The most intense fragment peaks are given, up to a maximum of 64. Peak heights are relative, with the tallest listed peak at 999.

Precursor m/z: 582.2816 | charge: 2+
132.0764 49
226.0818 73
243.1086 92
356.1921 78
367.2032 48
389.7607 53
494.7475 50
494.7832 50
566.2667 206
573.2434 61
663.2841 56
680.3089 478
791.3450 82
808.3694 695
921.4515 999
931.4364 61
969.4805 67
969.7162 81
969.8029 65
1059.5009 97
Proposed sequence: NQLQNYNNR 99%
Matched intensity: 80%
Organism: Spironucleus salmonicida
Interpreted peaks:
y7: 921.4515
y6: 808.3694
y5: 680.3089
y4: 566.2667
b2: 243.1086
y6-NH3: 791.3450
b3: 356.1921
b2-NH3: 226.0818
y5-NH3: 663.2841

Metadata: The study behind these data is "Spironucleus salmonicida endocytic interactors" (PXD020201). Taxonomy: Spironucleus salmonicida. The study looks at the endocytic system of Giardia lamblia and related metamonads, including clathrin heavy chain (CHC) and light chain across lineages. For Spironucleus salmonicida, HA-tagged CHC interactors were identified by native (non-cross-linked) co-immunoprecipitation, with co-IPs from non-transgenic wild-type parasites as controls. Experimental condition: extract: native anti-HA co-immunoprecipitation eluate. For digestion, trypsin was used. What were the spectra measured on? Orbitrap Fusion Lumos.